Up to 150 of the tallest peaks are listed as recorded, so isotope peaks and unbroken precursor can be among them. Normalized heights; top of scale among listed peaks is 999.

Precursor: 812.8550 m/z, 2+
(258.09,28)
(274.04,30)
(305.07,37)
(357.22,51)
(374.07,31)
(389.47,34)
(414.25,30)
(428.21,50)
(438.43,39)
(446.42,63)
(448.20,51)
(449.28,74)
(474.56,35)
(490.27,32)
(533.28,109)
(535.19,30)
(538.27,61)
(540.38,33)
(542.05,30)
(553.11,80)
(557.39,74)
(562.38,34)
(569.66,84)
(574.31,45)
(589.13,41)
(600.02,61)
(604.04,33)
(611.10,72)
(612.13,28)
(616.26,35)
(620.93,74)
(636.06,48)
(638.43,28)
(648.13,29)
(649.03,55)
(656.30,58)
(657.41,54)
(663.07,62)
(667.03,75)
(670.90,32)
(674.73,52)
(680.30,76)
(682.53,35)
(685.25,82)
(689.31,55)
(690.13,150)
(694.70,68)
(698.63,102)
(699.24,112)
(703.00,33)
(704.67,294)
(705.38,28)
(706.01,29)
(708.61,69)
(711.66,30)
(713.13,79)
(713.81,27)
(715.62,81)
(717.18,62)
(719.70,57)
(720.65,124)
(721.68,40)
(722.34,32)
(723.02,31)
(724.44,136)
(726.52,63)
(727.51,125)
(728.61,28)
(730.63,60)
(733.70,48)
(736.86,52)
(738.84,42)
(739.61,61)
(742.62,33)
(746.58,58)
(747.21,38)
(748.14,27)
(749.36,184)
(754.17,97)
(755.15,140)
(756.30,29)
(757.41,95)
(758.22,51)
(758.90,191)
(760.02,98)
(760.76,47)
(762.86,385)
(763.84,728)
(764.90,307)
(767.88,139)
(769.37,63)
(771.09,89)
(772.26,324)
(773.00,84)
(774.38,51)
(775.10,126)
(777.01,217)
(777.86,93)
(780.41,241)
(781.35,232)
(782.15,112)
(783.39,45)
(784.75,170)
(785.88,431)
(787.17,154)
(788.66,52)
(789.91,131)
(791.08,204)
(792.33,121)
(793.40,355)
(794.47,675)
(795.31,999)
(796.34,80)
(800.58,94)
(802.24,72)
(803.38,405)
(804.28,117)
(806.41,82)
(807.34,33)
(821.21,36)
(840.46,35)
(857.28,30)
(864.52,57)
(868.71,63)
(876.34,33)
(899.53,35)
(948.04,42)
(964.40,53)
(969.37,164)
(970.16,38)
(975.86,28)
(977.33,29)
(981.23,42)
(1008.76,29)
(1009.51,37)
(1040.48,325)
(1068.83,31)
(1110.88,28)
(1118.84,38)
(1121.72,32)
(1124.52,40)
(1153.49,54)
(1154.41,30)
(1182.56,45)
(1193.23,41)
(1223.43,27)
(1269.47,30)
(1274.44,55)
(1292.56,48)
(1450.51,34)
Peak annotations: 357.22: b(3); 533.28: y(5); 557.39: a(5); 638.43: b(6)-H2O; 656.30: b(6); 749.36: y(7); 803.38: p-H2O^2+; 806.41: y(8); 807.34: y(8) M+1; 876.34: b(8); 969.37: y(9); 977.33: b(9); 1040.48: y(10); 1153.49: y(11); 1154.41: y(11) M+1; 1292.56: b(12)
Candidate sequences:
#1 VEQDLAM[Dioxidation]GTDAEGEK	0.35

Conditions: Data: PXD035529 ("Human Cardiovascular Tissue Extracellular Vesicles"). Sample details: organism: Homo sapiens; material: carotid artery tissue extracellular vesicles. The peptides come from proteins digested with trypsin. Acquired on Orbitrap Fusion Lumos with CID. Fragments were measured at unit resolution, so match them within 0.5 m/z.